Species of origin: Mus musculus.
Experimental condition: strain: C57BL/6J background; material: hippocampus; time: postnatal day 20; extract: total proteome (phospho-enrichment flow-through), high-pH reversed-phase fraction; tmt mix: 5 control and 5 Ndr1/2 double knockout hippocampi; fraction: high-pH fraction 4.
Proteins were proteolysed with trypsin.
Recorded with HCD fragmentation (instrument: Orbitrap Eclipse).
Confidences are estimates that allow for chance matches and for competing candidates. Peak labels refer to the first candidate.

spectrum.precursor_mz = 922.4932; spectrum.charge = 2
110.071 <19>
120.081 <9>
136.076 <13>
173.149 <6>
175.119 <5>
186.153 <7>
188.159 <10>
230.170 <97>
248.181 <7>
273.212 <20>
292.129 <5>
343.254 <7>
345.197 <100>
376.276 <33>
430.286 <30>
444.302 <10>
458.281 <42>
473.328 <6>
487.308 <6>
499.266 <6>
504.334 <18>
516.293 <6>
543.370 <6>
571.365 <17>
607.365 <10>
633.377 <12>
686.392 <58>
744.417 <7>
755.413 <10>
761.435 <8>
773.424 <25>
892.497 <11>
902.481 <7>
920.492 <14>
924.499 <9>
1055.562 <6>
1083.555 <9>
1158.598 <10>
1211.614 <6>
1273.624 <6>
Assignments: y1 376.276 | y2 504.334 | y3 633.377 | y4 761.435 | y5 924.499 | y7 1158.598 | y8 1273.624 | b1 345.197 | b2 458.281 | b3 571.365 | b4 686.392 | b5 773.424 | b6 920.492 | b7 1083.555 | b8 1211.614 | y2-NH3 487.308 | b5-H2O 755.413 | b6-H2O 902.481 | a2 430.286 | a3 543.370 | a6 892.497 | a7 1055.562 | YQ internal 292.129 | immonium F 120.081 | immonium Y 136.076 | intact tag 230.170
Possible sequences:
#1 (tmt)-DIIDSFYQEQK(tmt): confident
Modified residues: a TMT 6/10/11-plex tag on the N-terminus and a TMT 6/10/11-plex tag on K11; Calculated monoisotopic mass: 1842.9769 Da; Mass error: -2.8 ppm; Bond coverage: 10 of 10; Source protein: Long-chain-fatty-acid--CoA ligase ACSBG1 (Acsbg1, Q99PU5); Position in protein: 710-720; Measured neutral mass: 1842.972 Da